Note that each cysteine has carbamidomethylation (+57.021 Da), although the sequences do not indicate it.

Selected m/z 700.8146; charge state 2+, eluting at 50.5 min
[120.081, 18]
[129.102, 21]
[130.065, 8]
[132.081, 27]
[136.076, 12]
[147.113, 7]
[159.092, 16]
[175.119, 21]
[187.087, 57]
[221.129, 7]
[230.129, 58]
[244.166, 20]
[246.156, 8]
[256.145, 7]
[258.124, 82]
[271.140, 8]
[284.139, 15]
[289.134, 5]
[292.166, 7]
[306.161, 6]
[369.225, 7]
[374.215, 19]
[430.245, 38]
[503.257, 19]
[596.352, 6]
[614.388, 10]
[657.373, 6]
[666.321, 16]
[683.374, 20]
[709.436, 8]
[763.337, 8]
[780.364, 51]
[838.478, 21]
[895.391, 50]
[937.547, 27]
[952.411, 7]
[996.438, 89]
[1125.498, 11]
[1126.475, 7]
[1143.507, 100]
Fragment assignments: 175.12 = y1, 246.16 = y2, 374.22 = y3, 503.26 = y4, 666.32 = y5, 780.36 = y6, 895.39 = y7, 996.44 = y8, 1143.51 = y9, 258.12 = b2, 763.34 = y6-17, 1125.50 = y9-18, 1126.48 = y9-17, 230.13 = a2, 120.08 = imm F, 136.08 = imm Y, 159.09 = imm W
Suggested sequence: AWFTDNYEQAR - almost certain
Precursor mass error: -0.7 ppm
Source protein: GDP-L-fucose synthase (GFUS, Q13630)
Protein positions: 310-320
Measured neutral mass: 1399.615 Da
Residues whose order the peaks leave open: A1-W2

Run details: Sample organism: Homo sapiens. Sample conditions: clinical group: histologically normal; time: adult; material: CD4+ T cells; extract: basic reversed-phase peptide fractionation; method: basic reversed-phase fractionation, LTQ Orbitrap Elite; fraction: 06. Fragmentation type: HCD.